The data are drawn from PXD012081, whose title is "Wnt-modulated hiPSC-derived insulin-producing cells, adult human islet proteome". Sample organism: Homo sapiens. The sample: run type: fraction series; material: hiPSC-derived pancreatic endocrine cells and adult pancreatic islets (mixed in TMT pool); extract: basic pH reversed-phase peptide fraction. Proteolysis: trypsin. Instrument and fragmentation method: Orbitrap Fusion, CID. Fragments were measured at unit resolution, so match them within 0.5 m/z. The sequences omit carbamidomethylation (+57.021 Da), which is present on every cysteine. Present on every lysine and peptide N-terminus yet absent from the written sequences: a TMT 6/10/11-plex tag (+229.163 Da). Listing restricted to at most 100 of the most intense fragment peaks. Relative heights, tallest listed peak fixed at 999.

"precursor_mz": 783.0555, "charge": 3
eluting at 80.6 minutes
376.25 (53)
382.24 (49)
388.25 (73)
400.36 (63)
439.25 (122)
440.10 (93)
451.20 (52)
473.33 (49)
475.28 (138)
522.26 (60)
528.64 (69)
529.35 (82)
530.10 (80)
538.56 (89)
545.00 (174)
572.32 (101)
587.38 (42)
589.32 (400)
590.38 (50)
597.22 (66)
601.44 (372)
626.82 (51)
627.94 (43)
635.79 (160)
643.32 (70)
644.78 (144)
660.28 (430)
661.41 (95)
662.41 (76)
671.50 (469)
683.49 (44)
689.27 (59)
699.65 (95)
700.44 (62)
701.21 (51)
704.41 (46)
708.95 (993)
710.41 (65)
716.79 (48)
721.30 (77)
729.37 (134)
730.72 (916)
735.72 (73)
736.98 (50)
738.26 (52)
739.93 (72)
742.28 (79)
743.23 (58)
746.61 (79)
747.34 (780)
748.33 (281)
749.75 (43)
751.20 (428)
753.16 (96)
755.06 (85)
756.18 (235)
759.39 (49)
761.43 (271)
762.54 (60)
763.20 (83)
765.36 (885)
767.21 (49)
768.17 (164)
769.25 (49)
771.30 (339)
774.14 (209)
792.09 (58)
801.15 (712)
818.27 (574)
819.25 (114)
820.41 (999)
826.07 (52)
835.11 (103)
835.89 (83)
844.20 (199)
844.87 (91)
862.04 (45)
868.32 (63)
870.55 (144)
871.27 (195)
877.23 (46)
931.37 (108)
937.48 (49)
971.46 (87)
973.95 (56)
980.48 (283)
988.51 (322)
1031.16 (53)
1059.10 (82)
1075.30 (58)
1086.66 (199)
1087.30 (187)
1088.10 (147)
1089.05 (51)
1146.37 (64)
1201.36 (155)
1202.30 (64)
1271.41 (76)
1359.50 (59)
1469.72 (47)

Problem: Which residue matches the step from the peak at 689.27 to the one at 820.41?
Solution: Peak-to-peak difference 131.14; matches methionine (M), residue mass 131.04.

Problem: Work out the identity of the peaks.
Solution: y3 388.25 | y4 475.28 | y5 589.32 | y6 660.28 | y7 747.34 | y8 818.27 | y9 931.37 | y10 988.51 | y11++ 530.10 | b4 689.27 | b5 820.41 | b10++ 601.44 | b11++ 644.78 | b13++ 708.95 | b14++ 765.36 | b15++ 801.15 | b16++ 844.87 | b19++ 980.48 | b21++ 1087.30 | y5-NH3 572.32 | y6-NH3 643.32 | y7-H2O 729.37 | b11-H2O++ 635.79 | b12-H2O++ 671.50 | y10-NH3 or b19-H2O++ 971.46 | y5 isotope 590.38 | y6 isotope 661.41 | y7 isotope 748.33 | y8 isotope 819.25

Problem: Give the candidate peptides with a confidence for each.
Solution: SEENMPGGGLSAGLASANSNVR
P(correct): 99%
Could also be: none

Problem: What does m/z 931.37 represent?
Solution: The peak at m/z 931.37 is y9: the last 9 residues (LASANSNVR), charge 1+.

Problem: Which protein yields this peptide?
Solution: Ral GTPase-activating protein subunit alpha-1 (RALGAPA1, Q6GYQ0), residues 1575 to 1596.

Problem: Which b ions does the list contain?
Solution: b4, b5, b10, b11, b13, b14, b15, b16, b19 and b21.